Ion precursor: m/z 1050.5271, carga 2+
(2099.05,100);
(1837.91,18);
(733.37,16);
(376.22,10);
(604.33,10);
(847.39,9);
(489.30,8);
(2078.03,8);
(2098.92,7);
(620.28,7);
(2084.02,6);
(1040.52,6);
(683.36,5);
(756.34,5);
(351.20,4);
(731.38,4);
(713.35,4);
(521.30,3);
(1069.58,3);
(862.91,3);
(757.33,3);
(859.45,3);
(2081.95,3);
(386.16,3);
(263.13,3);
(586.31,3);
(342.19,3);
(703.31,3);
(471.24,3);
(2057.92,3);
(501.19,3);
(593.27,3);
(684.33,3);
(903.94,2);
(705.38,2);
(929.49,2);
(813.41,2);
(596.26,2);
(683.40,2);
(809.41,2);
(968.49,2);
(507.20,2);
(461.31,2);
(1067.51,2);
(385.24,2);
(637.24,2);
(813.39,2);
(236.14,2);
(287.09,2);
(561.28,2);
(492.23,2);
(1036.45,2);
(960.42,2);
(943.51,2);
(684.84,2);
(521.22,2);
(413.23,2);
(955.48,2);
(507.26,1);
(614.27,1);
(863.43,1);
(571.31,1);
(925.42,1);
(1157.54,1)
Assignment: YVILDEPIQSEEYGIGFK
How sure: 99%
Other possibilities: none found
PTMs: none | Calculated mass: 2099.0463 Da | Backbone bonds with an ion: 9 of 17 | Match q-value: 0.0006 | Observed mass: 2099.040 Da | Residues whose order the peaks leave open: Y1-V2, P7-I8, Q9-E11, E12-Y13, G14-I15, G16-K18
Interpreted peaks: 351.20 = y3; 521.30 = y5; 813.41 = y7; 1157.54 = y10; 684.33 = y12++; 862.91 = y15++; 1837.91 = y16; 263.13 = b2; 376.22 = b3; 489.30 = b4; 604.33 = b5; 733.37 = b6; 943.51 = b8; 925.42 = y8-NH3; 586.31 = b5-H2O; 461.31 = a4; 705.38 = a6; 471.24 = internal ILDE

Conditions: Peptides were generated by digestion with trypsin.